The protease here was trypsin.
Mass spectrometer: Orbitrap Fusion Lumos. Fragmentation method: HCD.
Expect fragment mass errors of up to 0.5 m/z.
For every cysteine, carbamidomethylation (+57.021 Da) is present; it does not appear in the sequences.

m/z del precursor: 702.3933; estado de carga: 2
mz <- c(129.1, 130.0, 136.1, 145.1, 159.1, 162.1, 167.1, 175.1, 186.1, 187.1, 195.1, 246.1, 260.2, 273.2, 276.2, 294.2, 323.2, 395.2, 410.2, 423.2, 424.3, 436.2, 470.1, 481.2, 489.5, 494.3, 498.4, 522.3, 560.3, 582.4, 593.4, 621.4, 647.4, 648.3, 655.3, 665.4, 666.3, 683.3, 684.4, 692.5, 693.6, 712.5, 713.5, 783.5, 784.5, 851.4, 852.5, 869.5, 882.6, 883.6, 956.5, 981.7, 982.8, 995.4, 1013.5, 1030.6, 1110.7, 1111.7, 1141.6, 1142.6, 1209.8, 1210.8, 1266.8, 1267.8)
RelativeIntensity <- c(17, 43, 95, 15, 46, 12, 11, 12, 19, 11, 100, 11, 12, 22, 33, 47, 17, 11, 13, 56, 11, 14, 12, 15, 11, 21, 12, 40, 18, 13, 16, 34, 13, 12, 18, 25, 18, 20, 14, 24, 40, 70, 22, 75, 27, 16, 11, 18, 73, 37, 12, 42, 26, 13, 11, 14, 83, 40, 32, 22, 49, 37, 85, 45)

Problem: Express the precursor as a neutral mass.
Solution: With 1.00728 as the proton mass, (m/z − 1.00728) × 2 = 1402.772 Da.

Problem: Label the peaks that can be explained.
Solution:
175.1 y1 +R
246.1 y2 +A
712.5 y6
783.5 y7 +A
882.6 y8 +V
981.7 y9 +V
1110.7 y10 +E
1209.8 y11 +V
1266.8 y12 +G
195.1 b2 +HG
294.2 b3 +V
423.2 b4 +E
522.3 b5 +V
621.4 b6 +V
692.5 b7 +A
1030.6 b10 +PLQ
276.2 b3-H2O
167.1 a2
494.3 a5
593.4 a6
395.2 a4 or b8²⁺
693.6 precursor-H2O²⁺
424.3 b4 isotope
713.5 y6 isotope
784.5 y7 isotope
883.6 y8 isotope
982.8 y9 isotope
1111.7 y10 isotope
1210.8 y11 isotope
1267.8 y12 isotope

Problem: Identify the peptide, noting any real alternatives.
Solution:
#1 HGVEVVAPLQQAR (near certain, 99%)

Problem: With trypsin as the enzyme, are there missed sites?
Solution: No, none.

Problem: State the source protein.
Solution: Uncharacterized protein (Tb10.26.0630, Q389K6), residues 554 to 566.

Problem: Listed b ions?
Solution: b2, b3, b4, b5, b6, b7 and b10.